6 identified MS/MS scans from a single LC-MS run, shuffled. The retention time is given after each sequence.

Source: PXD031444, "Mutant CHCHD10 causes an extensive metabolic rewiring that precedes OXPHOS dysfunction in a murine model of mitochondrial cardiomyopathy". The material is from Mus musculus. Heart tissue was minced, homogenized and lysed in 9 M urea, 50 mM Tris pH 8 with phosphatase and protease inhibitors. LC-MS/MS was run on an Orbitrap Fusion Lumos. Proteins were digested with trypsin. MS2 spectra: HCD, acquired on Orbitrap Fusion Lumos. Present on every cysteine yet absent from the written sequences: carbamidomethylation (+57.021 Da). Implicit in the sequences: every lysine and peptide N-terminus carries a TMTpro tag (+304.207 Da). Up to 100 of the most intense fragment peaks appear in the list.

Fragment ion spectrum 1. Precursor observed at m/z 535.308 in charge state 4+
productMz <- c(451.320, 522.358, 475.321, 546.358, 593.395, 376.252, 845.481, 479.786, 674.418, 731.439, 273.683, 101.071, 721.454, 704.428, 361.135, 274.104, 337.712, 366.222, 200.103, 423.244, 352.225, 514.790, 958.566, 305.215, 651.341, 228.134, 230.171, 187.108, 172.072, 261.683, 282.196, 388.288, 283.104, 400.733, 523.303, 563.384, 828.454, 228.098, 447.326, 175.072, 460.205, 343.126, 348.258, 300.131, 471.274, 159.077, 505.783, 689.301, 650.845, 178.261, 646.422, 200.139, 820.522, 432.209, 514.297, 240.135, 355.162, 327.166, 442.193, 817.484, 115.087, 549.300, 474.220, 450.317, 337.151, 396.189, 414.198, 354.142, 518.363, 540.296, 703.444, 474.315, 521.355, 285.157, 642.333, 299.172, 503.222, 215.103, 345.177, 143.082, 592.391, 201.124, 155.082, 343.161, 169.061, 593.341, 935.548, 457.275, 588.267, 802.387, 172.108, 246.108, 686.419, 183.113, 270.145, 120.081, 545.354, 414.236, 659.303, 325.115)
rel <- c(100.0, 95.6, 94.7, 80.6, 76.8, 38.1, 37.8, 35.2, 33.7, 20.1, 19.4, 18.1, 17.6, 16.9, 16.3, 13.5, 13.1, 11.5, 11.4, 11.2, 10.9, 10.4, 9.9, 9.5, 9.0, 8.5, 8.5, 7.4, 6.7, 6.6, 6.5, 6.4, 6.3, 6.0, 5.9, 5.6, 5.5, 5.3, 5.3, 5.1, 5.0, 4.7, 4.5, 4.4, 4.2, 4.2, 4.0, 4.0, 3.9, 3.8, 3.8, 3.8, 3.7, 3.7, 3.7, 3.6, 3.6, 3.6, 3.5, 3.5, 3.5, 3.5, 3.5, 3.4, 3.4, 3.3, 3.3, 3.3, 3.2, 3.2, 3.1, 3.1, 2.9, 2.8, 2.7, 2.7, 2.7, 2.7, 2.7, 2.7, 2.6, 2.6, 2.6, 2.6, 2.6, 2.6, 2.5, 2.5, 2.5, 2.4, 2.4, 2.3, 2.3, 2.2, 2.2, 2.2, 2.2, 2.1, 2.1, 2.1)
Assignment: AVAQGNLSSADVQAAK
Posterior probability: 99%
Peak identities: immonium Q (101.071), int(AA-CO) (115.087), int(AA) (143.082), int(SA) (159.077), int(GN) (172.072), int(AQ-CO) (172.108), int(SS) (175.072), int(LS-H2O) (183.113), int(DV-CO) (187.108), int(AQ) (200.103), int(NL-CO) (200.139), int(LS) (201.124), int(DV) (215.103), int(SSA-H2O) (228.098), int(NL) (228.134), int(SSA) (246.108), y_2++ (261.683), int(SAD) (274.104), int(GNL) (285.157), int(VAQ) (299.172), int(QGN) (300.131), cleaved tag (305.215), int(DVQ) (343.161), a_1 (348.258), int(SSAD) (361.135), b_1 (376.252), int(ADVQ) (414.198), a_2 (447.326), y_1 (451.320), b_2 (475.321), a_3 (518.363), y_2 (522.358), b_3 (546.358), y_3 (593.395), a_4 (646.422), b_4 (674.418), y_4-H2O (703.444), y_4-NH3 (704.428), y_4 (721.454), b_5 (731.439), a_6 (817.484), y_5 (820.522), b_6-NH3 (828.454), b_6 (845.481), y_6 (935.548), b_7 (958.566)
Recorded at 43.2 min

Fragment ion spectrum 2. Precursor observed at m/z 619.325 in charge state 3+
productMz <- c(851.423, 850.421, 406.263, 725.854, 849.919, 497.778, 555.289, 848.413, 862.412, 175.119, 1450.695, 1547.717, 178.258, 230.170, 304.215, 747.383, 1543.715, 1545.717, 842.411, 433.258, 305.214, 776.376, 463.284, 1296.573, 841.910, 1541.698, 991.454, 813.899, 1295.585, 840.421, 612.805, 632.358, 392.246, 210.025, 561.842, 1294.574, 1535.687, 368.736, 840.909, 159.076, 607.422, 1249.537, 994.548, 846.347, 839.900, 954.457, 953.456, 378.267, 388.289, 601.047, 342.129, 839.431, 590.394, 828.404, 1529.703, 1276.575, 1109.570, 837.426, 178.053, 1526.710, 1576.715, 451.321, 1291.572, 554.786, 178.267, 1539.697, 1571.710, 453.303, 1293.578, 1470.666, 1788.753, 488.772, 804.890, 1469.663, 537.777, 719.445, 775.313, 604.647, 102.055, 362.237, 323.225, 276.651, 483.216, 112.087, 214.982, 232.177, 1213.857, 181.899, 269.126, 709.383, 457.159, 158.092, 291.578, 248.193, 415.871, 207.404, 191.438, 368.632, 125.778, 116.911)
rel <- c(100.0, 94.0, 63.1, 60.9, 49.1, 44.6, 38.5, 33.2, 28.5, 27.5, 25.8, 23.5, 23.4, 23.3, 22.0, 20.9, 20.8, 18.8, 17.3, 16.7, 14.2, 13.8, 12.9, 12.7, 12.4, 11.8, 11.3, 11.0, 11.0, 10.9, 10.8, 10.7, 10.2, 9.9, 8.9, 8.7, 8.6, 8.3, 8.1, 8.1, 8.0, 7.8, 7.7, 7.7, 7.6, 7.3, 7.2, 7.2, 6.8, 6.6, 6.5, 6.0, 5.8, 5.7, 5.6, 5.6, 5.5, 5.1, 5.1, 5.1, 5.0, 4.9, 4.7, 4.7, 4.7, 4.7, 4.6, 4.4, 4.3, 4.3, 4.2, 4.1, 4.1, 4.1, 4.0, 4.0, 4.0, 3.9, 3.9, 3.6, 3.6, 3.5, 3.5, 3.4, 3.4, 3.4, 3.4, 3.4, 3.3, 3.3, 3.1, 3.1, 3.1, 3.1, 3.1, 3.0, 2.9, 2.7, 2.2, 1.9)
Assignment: TPEDDEEEKR
Posterior probability: 99%
Peak identities: immonium E (102.055), immonium R-NH3 (112.087), y_1-NH3 (158.092), y_1 (175.119), y_2++ (304.215), cleaved tag (305.214), int(PED) (342.129), y_3++ (368.736), a_1 (378.267), b_1 (406.263), y_4++ (433.258), int(PEDD) (457.159), y_5-H2O++ (488.772), y_5++ (497.778), y_6++ (555.289), y_2-NH3 (590.394), y_2 (607.422), y_7++ (612.805), b_3 (632.358), y_3-NH3 (719.445), y_9++ (725.854), b_4 (747.383), b_5 (862.412), b_6 (991.454), y_5 (994.548), y_6 (1109.570), b_8 (1249.537), y_9 (1450.695)
Recorded at 15.9 min

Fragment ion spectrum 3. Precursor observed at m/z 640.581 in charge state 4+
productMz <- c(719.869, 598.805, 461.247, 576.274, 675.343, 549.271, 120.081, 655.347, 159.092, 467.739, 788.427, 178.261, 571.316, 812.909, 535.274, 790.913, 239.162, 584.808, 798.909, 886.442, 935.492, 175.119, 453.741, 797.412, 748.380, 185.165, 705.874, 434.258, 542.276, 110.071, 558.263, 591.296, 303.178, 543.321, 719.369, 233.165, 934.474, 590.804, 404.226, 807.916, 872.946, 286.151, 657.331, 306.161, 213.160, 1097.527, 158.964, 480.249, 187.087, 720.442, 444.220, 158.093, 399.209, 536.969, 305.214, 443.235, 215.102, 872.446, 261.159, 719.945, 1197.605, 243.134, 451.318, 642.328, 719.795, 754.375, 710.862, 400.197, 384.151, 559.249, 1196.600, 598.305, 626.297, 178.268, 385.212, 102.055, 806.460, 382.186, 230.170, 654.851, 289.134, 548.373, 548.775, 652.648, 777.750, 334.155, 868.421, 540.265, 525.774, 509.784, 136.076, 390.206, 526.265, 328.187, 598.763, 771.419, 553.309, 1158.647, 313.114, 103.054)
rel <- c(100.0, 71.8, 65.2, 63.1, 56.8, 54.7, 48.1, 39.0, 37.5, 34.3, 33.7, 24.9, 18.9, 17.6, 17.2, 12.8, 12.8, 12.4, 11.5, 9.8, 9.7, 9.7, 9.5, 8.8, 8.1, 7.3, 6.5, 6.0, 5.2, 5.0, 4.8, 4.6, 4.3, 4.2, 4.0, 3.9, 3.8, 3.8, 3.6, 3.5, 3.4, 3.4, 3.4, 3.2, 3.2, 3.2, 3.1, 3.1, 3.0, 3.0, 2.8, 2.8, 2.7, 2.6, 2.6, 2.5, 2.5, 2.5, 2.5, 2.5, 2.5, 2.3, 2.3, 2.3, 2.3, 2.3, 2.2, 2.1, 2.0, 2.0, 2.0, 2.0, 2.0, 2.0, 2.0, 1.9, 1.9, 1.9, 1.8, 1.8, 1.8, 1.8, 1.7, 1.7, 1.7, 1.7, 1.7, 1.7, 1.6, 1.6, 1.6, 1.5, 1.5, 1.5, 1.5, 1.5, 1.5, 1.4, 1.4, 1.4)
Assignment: EHPEHYVLEWFLVDGTGAR
Posterior probability: 99%
Peak identities: immonium E (102.055), immonium H (110.071), immonium F (120.081), immonium Y (136.076), y_1-NH3 (158.093), immonium W (159.092), y_1 (175.119), int(VL-CO) (185.165), int(VL) (213.160), int(VD) (215.102), int(FL-CO) (233.165), int(LE) (243.134), int(FL) (261.159), y_3-NH3 (286.151), y_3 (303.178), cleaved tag (305.214), int(WF-CO) (306.161), int(LVD) (328.187), int(WF) (334.155), b_4-H2O++ (390.206), b_4++ (399.209), int(HYV) (400.197), y_4 (404.226), b_1 (434.258), y_5-H2O (443.235), y_5-NH3 (444.220), y_5 (461.247), b_5++ (467.739), b_9+++ (480.249), b_6-H2O++ (540.265), b_10+++ (542.276), a_2 (543.321), b_6++ (549.271), b_2-H2O (553.309), y_6-H2O (558.263), y_6-NH3 (559.249), b_2 (571.316), y_6 (576.274), b_11+++ (591.296), b_7++ (598.805), int(PEHYV) (626.297), b_8++ (655.347), y_7-H2O (657.331), y_7 (675.343), b_9-H2O++ (710.862), b_15+++ (719.369), b_9++ (719.869), y_8 (788.427), b_4 (797.412), b_10++ (812.909), y_15-H2O++ (872.946), b_11++ (886.442), b_5 (934.474), y_9 (935.492), b_6 (1097.527), b_7 (1196.600), b_7 M+1 (1197.605)
Recorded at 85.1 min

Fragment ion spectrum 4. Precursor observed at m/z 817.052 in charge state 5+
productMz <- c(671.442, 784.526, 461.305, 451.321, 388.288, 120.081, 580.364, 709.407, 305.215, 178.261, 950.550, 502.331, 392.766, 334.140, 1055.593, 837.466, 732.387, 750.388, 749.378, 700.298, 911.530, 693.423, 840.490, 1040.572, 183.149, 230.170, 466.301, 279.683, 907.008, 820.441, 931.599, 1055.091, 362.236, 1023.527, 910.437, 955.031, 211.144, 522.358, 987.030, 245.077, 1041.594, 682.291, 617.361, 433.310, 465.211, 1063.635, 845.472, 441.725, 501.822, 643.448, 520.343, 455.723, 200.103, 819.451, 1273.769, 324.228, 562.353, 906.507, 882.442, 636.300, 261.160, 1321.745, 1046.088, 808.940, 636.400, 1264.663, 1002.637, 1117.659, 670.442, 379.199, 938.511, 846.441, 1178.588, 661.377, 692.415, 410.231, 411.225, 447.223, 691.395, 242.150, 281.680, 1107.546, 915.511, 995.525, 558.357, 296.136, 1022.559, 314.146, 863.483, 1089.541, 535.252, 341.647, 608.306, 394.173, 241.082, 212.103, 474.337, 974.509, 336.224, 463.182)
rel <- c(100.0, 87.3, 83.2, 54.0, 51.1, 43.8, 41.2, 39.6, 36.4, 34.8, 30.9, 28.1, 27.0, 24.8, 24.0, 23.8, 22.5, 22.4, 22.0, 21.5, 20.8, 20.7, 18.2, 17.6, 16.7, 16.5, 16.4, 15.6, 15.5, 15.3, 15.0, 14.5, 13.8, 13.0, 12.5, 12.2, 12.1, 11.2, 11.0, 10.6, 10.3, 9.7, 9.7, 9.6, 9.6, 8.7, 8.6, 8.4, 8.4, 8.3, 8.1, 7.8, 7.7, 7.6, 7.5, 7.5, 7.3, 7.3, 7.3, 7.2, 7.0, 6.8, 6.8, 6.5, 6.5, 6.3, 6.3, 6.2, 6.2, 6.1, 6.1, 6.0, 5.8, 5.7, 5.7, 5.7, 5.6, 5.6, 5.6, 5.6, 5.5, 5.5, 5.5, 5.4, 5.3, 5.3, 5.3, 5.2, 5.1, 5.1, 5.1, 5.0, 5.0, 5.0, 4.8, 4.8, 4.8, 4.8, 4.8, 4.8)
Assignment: GVPIIFADELDDSKPPPSSSM[Oxidation]PLILQEEK
Posterior probability: 99%
Peak identities: immonium F (120.081), int(PI-CO) (183.149), int(PI) (211.144), int(LQ) (242.150), int(DE) (245.077), int(IF) (261.160), y_2-H2O++ (281.680), cleaved tag (305.215), int(PII) (324.228), int(FAD) (334.140), b_1 (362.236), int(PPPS) (379.199), y_4-H2O++ (410.231), a_2 (433.310), int(IFAD) (447.223), y_1 (451.321), b_2 (461.305), int(FADE) (463.182), int(SK-H2O) (502.331), int(SK) (520.343), b_3 (558.357), y_2-H2O (562.353), y_2 (580.364), a_4 (643.448), b_4 (671.442), y_3-H2O (691.395), y_3 (709.407), b_5 (784.526), y_4-H2O (819.451), y_4-NH3 (820.441), y_4 (837.466), y_14-CH4SO++ (906.507), y_14-CH4SO++ M+1 (907.008), b_6 (931.599), y_14++ (938.511), y_5 (950.550), y_15-CH4SO++ (955.031), y_15++ (987.030), b_7 (1002.637), b_14-H2O++ (1046.088), b_14++ (1055.091), b_14++ M+1 (1055.593), y_6 (1063.635), b_8 (1117.659), y_8 (1273.769)
Recorded at 96.8 min

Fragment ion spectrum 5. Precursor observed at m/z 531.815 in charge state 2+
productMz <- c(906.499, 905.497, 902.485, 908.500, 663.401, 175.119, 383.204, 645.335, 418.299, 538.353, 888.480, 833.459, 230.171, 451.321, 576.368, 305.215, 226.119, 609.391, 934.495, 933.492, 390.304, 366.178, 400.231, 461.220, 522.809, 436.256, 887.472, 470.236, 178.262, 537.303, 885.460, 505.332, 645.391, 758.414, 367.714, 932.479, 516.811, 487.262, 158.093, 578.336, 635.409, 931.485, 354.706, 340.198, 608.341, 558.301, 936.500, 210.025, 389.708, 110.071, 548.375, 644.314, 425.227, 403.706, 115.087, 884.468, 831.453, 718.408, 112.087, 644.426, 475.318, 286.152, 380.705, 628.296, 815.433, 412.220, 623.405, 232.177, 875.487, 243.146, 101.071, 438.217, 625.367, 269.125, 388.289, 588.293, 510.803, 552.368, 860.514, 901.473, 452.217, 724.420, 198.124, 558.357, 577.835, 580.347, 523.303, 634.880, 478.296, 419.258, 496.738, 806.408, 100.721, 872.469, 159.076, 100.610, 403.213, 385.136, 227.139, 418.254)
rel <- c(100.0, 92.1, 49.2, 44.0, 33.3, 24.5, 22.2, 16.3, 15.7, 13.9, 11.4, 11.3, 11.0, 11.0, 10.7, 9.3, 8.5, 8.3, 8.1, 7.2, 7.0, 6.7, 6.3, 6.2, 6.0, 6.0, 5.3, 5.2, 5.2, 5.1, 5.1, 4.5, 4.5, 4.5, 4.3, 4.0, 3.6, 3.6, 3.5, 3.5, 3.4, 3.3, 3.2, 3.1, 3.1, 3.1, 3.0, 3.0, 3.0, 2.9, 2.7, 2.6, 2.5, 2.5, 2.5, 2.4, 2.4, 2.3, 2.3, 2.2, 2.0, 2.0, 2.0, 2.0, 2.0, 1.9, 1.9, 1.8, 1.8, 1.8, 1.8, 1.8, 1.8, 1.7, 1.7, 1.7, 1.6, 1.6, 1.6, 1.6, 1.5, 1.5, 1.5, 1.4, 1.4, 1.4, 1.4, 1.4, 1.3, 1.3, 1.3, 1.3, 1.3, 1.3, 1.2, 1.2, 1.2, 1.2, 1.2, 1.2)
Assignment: ISASPQR
Posterior probability: 98%
Peak identities: immonium Q (101.071), immonium R-NH3 (112.087), y_1-NH3 (158.093), y_1 (175.119), y_2-NH3 (286.152), cleaved tag (305.215), y_3-NH3 (383.204), a_1 (390.304), y_3 (400.231), b_1 (418.299), y_4-NH3 (470.236), y_4 (487.262), b_2 (505.332), prec-H2O++ (522.809), prec-NH3++ (523.303), a_3 (548.375), y_5 (558.301), b_3-H2O (558.357), b_3 (576.368), a_4 (635.409), y_6 (645.335), b_4-H2O (645.391), b_4 (663.401)
Recorded at 17.0 min

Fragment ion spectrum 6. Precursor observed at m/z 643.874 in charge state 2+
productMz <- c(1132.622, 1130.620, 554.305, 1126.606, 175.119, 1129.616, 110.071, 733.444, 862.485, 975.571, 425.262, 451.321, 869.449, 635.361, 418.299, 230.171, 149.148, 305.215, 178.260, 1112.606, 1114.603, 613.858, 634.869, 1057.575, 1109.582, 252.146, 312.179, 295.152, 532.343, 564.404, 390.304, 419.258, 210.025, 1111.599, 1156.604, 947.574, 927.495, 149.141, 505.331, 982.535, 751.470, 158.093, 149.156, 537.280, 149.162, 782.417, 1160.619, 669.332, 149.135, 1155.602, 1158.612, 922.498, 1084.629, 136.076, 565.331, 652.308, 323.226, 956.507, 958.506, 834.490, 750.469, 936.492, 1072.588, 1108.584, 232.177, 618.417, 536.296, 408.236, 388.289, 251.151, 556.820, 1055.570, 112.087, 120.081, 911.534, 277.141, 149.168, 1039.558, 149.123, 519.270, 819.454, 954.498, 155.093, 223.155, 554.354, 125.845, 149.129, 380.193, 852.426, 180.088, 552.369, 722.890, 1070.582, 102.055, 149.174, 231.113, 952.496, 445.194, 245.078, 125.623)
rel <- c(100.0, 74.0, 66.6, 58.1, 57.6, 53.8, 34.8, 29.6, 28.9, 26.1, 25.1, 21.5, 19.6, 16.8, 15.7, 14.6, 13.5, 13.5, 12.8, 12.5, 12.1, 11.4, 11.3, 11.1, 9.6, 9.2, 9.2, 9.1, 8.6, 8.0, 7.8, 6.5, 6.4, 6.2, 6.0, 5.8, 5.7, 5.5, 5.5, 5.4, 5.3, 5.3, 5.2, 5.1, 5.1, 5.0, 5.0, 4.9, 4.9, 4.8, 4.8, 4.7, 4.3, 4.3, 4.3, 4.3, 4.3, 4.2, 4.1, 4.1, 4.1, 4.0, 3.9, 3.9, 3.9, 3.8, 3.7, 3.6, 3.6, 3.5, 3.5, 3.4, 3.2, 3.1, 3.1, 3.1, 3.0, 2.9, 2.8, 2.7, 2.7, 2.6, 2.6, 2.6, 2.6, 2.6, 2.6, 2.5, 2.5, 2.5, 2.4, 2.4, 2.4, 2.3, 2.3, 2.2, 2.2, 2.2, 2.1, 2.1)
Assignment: LSLDELHR
Posterior probability: 99%
Peak identities: immonium E (102.055), immonium H (110.071), immonium R-NH3 (112.087), y_1-NH3 (158.093), y_1 (175.119), y_2-NH3 (295.152), cleaved tag (305.215), y_2 (312.179), int(ELH) (380.193), a_1 (390.304), y_3-NH3 (408.236), b_1 (418.299), y_3 (425.262), int(SLDE) (445.194), b_2 (505.331), y_4-H2O (536.296), y_4-NH3 (537.280), y_4 (554.305), b_7++ (556.820), b_3 (618.417), prec-H2O++ (634.869), prec-NH3++ (635.361), y_5-NH3 (652.308), y_5 (669.332), b_4 (733.444), y_6 (782.417), a_5 (834.490), y_7-NH3 (852.426), b_5 (862.485), y_7 (869.449), a_6 (947.574), b_6 (975.571)
Recorded at 46.8 min